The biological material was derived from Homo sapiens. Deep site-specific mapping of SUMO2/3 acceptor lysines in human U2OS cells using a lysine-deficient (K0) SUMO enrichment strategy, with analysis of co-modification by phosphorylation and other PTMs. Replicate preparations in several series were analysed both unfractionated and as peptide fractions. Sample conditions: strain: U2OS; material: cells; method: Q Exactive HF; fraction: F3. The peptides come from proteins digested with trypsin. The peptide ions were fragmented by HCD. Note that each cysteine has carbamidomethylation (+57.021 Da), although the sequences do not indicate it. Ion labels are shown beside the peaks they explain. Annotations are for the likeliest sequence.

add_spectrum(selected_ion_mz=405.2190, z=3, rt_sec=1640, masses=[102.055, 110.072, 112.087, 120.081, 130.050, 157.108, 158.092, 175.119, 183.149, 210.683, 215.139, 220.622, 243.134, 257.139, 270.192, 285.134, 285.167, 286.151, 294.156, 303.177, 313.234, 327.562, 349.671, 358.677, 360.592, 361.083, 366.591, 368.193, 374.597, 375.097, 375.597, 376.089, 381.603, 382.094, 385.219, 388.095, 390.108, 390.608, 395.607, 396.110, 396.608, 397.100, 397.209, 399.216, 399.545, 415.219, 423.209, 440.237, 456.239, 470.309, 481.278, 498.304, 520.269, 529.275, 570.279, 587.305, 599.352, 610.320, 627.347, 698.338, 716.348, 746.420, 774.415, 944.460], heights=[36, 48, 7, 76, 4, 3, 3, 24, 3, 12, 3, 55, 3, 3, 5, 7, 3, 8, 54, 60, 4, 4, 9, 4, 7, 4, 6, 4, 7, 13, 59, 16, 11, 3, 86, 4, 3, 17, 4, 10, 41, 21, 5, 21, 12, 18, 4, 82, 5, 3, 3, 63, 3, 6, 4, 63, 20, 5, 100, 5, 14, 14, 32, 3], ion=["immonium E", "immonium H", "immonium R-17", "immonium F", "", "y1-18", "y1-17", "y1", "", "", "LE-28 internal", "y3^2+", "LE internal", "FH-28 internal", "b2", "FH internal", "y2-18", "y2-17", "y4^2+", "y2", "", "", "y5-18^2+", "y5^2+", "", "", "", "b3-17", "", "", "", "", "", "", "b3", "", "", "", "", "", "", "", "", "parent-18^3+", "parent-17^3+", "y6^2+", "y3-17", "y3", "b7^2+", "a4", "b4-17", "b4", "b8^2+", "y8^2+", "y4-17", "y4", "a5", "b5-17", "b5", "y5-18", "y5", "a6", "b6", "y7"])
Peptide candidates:
#1 RLDLEFHQR | 99%
Formula: C53H84N18O15
Precursor error: -1.0 ppm
Bond coverage: 8 of 8
From protein: Zinc finger protein 221 (ZNF221, Q9UK13)
Location: 462-470
Residues the ladder does not order: none